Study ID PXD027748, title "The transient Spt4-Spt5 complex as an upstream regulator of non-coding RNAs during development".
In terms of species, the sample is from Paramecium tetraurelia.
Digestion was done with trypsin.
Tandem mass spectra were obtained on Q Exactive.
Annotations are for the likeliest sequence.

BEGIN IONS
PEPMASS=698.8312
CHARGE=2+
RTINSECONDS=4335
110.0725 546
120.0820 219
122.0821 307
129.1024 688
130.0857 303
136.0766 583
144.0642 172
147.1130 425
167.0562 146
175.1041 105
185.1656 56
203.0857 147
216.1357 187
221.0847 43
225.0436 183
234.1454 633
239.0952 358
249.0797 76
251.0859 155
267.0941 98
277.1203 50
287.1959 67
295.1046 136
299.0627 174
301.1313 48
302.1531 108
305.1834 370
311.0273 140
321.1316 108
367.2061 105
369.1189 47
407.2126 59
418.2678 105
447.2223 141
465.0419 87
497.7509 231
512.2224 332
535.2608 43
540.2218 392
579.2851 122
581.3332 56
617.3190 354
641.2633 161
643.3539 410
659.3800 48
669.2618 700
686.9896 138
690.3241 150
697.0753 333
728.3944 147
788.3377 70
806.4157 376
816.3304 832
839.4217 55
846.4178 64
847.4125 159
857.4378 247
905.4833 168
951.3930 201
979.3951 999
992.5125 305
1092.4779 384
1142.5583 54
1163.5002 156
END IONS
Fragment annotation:
  147.11 y1 +K
  234.15 y2 +S
  305.18 y3 +A
  418.27 y4 +L
  581.33 y5 +Y
  728.39 y6 +F
  857.44 y7 +E
  497.75 y8(2+) +H
  579.29 y9(2+) +Y
  540.22 b4
  669.26 b5 +E
  816.33 b6 +F
  979.40 b7 +Y
  1092.48 b8 +L
  1163.50 b9 +A
  129.10 y1-H2O
  130.09 y1-NH3
  216.14 y2-H2O
  839.42 y7-H2O
  512.22 a4
  641.26 a5
  788.34 a6
  690.32 precursor-NH3(2+)
  277.12 int EF
  301.13 int YH
  110.07 imm. H
  120.08 imm. F
  136.08 imm. Y
Interpretation: (pyro)-QQYHEFYLASK
How sure: 99%
Mods: cyclisation to pyroglutamate on the N-terminus | Formula: C66H89N15O19 | Bonds covered: 9 of 10 | Order not shown by the fragments: Q1-Q2